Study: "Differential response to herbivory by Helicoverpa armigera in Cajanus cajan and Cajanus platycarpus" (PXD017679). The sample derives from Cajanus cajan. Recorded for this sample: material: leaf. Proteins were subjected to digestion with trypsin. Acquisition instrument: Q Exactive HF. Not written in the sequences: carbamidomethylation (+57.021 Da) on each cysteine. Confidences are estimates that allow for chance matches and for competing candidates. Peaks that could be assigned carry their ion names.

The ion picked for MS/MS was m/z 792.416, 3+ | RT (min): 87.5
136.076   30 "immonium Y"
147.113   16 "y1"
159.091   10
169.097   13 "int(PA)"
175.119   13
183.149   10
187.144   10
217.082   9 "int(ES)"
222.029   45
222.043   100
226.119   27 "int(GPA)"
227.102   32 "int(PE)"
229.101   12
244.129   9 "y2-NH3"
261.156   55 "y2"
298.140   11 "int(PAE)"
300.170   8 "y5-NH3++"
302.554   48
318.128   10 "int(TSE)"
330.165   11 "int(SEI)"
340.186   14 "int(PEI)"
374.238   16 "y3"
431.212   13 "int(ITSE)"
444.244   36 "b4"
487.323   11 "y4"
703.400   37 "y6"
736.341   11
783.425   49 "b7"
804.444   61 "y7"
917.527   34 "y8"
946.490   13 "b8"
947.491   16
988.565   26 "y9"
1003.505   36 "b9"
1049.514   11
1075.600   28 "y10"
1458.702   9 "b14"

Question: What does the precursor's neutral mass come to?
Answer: 2374.226 Da, from (m/z − 1.00728) × 3.

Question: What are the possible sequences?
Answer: SKLDPEIYGPAESAITSEIINK
Conf.: 99%

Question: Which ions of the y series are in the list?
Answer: y1, y2, y3, y4, y6, y7, y8, y9 and y10.

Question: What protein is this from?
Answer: Lipoxygenase (KK1_021867, A0A151TMJ6), residues 431 to 452.

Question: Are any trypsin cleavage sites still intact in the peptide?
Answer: missed=1; after K2.

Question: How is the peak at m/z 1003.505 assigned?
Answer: m/z 1003.505 is identified as b9, representing the first 9 residues (SKLDPEIYG), charge 1+.